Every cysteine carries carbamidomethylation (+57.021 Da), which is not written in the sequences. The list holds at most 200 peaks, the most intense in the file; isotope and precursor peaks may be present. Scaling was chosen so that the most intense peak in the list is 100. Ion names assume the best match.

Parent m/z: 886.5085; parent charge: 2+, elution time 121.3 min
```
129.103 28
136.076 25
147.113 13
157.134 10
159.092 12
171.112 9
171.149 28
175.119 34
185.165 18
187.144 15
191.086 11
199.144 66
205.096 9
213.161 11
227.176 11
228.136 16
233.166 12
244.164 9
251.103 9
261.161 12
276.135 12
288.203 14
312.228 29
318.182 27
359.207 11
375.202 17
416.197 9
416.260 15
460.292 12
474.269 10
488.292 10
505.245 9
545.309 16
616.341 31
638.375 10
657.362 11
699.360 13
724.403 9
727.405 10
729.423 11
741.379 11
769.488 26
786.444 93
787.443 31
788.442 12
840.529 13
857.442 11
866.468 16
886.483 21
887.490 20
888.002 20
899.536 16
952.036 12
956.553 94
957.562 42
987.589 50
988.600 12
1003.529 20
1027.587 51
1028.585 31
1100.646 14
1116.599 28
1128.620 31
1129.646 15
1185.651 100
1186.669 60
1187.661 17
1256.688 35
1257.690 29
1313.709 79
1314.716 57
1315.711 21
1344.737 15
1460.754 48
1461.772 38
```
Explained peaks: 175.12 [y1 +R], 288.20 [y2 +L], 416.26 [y3 +Q], 545.31 [y4 +E], 616.34 [y5 +A], 729.42 [y6 +I], 786.44 [y7 +G], 899.54 [y8 +I], 956.55 [y9 +G], 1027.59 [y10 +A], 1128.62 [y11 +T], 1185.65 [y12 +G], 1256.69 [y13 +A], 1313.71 [y14 +G], 657.36 [y14 2+], 199.14 [b2 +VV], 312.23 [b3 +I], 727.41 [b8-H2O], 171.15 [a2], 171.11 [int. GI], 185.17 [int. VI-CO], 205.10 [int. FG], 213.16 [int. VI], 228.14 [int. GIG], 233.17 [int. IF-CO], 261.16 [int. IF], 276.14 [int. FGA], 318.18 [int. IFG], 787.44 [y7 isotope], 788.44 [y7 2nd isotope], 957.56 [y9 isotope], 1028.59 [y10 isotope], 1257.69 [y13 isotope], 1314.72 [y14 isotope], 1315.71 [y14 2nd isotope]
Best candidate: VVIFGAGTAGIGIAEQLR
Confidence in the match: 99%
Alternatives: nothing close
Modified residues: none
Mass error: +1.8 ppm
Intensity explained: 61%
Bonds covered: 16 of 17
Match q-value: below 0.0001
Source protein: Malate dehydrogenase (BATR1942_12745, A0ABM5M063)
Organism: Bacillus atrophaeus
Neutral mass: 1771.002 Da
Residues whose order the peaks leave open: none

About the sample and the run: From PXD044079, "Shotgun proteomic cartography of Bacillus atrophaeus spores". Organism of origin: Bacillus atrophaeus ATCC 9372. Sample details: strain: ATCC 9372; material: spores; extract: SDS-PAGE single band, trypsin digest. Digestion of the proteins employed trypsin. Data were collected on Q Exactive HF.